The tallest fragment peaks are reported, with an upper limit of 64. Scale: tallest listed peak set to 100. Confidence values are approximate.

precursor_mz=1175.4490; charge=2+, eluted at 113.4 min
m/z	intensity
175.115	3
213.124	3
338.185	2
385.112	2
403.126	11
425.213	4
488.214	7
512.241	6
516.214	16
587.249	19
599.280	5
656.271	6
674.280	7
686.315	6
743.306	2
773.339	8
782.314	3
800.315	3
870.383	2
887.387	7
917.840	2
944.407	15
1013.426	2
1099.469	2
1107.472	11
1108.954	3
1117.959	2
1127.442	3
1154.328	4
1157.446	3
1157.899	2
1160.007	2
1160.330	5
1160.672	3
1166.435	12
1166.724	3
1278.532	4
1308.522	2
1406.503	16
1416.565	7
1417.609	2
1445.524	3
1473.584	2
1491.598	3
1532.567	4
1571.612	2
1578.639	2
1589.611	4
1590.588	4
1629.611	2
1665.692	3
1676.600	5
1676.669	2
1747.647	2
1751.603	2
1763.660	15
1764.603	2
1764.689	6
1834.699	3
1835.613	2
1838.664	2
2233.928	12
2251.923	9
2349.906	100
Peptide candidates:
#1 (-17.03)-QM(+15.99)SGLASSGSS(+79.97)GNYGNSSSSSYR (85%)
#2 (-17.03)-QM(+15.99)SGLASSGS(+79.97)SGNYGNSSSSSYR (10%)
The fragments leave the site open.
Modifications: cyclisation to pyroglutamate on the N-terminus, oxidation on M2 and phosphorylation on S11 | Molecular formula: C89H137N28O43PS | Calculated monoisotopic mass: 2348.8853 Da | Precursor mass error: -0.8 ppm | Intensity explained: 77% | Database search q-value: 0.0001 | Order not shown by the fragments: Q1-G4, G12-N13, Y22-R23
Ion assignments, assuming the first: 2349.906 = precursor, 587.249 = b6, 516.214 = b5, 1406.503 = b14, 1763.660 = y17, 944.407 = y9, 1166.435 = precursor-H2O^2, 403.126 = b4, 1107.472 = y10, 773.339 = y7, 674.280 = b7, 887.387 = y8, 488.214 = a5, 512.241 = y4, 686.315 = y6, 656.271 = b7-H2O, 599.280 = y5, 1676.600 = y16, 1589.611 = y15, 1278.532 = y12, 1532.567 = y14, 425.213 = y3, 1834.699 = y18, 800.315 = b9-H2O, 1445.524 = y13, 1491.598 = y15-H3PO4, 1665.692 = y17-H3PO4, 338.185 = y2, 385.112 = b4-H2O, 743.306 = b8-H2O, 1308.522 = b14-H3PO4, 1578.639 = y16-H3PO4, 1751.603 = b18, 1838.664 = b19, 917.840 = y18^2

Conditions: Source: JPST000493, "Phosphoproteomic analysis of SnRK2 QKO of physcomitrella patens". Phosphopeptide analysis by LC-MS/MS on a TripleTOF 5600; identification with Mascot and label-free quantification with Skyline. Sample conditions: organism: Physcomitrella patens. Cleaved with trypsin. Analysis was carried out on TripleTOF 5600.